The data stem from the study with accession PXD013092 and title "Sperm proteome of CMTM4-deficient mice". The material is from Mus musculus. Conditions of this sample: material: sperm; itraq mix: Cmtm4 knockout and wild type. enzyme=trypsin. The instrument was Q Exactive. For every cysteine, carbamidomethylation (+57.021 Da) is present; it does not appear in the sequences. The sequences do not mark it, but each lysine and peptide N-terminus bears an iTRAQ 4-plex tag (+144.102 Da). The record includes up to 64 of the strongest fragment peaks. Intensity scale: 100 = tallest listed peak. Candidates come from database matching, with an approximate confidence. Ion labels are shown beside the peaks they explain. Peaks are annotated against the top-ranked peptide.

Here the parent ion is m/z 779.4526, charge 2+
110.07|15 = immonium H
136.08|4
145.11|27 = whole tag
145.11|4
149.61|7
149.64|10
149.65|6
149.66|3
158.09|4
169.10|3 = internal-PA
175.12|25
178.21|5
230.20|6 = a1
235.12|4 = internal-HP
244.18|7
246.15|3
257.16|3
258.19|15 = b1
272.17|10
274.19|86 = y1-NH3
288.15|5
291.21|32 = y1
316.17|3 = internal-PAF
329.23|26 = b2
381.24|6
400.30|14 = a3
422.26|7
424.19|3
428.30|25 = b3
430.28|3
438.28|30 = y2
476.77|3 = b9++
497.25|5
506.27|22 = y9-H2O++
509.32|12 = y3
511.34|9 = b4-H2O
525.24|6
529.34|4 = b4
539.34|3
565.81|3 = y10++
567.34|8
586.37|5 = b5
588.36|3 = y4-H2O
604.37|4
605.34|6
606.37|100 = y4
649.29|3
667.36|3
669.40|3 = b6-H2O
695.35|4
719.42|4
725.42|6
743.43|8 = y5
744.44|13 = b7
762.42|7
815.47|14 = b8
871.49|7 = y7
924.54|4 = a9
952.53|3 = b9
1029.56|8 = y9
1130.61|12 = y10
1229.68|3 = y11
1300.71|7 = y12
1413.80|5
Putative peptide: IAVTGTGAHPAFK (near certain)
PTMs: only the fixed ones
Precursor error: -0.8 ppm
Intensity explained: 75%
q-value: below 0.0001
Precursor neutral mass: 1556.891 Da